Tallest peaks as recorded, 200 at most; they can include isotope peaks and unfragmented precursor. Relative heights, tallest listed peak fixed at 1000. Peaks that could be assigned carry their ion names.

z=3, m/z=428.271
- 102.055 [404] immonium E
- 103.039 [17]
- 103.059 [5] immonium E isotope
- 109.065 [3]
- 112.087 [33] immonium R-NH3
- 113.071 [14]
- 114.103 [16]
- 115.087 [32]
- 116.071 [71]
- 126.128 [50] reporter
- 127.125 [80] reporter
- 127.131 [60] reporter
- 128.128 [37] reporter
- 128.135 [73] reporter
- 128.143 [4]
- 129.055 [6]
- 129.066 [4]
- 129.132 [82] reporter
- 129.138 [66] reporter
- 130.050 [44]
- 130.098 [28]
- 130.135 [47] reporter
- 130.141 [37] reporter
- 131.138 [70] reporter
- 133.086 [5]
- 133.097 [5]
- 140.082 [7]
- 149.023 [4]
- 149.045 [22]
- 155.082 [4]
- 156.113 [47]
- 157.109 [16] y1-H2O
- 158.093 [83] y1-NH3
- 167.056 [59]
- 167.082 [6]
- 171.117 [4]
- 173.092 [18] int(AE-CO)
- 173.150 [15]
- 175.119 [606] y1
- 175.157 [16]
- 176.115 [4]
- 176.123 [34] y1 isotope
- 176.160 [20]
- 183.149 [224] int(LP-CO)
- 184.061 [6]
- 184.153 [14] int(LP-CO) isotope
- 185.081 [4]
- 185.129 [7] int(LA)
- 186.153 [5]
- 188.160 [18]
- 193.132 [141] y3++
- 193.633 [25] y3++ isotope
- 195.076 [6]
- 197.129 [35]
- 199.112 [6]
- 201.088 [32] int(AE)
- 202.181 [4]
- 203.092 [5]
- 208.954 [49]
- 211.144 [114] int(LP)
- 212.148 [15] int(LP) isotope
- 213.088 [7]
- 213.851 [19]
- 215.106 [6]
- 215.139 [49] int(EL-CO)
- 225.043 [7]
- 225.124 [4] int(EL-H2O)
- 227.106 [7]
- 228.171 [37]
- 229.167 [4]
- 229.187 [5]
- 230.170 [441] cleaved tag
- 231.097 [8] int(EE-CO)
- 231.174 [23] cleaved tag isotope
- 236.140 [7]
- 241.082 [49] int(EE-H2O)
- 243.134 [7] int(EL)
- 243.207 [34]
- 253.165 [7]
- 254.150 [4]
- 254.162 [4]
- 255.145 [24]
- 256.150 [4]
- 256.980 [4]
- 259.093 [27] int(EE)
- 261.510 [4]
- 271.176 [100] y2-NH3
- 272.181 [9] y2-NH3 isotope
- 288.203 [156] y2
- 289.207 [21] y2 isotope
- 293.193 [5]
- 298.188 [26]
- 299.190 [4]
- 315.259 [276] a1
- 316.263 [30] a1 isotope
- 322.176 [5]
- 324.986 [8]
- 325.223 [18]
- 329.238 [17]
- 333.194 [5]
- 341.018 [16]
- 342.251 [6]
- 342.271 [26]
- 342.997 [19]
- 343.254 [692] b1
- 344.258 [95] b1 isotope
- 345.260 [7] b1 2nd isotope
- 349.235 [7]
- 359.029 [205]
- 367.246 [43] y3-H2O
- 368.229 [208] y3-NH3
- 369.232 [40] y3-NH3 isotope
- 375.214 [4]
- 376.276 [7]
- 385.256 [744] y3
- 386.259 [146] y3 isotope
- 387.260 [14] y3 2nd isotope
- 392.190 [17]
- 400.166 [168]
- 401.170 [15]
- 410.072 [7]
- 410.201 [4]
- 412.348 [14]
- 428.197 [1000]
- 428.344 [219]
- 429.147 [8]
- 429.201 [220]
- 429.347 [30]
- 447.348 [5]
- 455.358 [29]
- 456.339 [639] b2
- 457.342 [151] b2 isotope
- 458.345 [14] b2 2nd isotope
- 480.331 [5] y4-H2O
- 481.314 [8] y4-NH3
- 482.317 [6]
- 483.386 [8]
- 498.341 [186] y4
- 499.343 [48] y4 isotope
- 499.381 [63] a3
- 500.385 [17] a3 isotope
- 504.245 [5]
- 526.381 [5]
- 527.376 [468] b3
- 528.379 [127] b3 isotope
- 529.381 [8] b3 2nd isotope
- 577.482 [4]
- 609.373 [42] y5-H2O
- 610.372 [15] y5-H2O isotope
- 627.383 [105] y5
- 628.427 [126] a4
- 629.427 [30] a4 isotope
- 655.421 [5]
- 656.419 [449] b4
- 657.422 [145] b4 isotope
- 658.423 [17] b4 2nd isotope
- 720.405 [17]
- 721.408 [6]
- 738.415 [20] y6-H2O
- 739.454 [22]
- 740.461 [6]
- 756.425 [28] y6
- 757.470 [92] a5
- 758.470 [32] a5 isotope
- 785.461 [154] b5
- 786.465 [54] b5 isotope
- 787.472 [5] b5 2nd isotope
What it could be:
  [TMT6plex]-LLAEELPLR [very high]
Modified residues: a TMT 6/10/11-plex tag on the N-terminus
Molecular formula: C56[13C]4H104N13[15N]O16
Backbone bonds with an ion: 8 of 8
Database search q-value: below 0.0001
Source protein: Dystrophin (Dmd, P11531)
Position in protein: 2255-2263
Organism: Mus musculus

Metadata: The origin of the sample is Mus musculus. The sample: material: skeletal muscle. Protease for the digest: trypsin. Analysis was carried out on Q Exactive HF.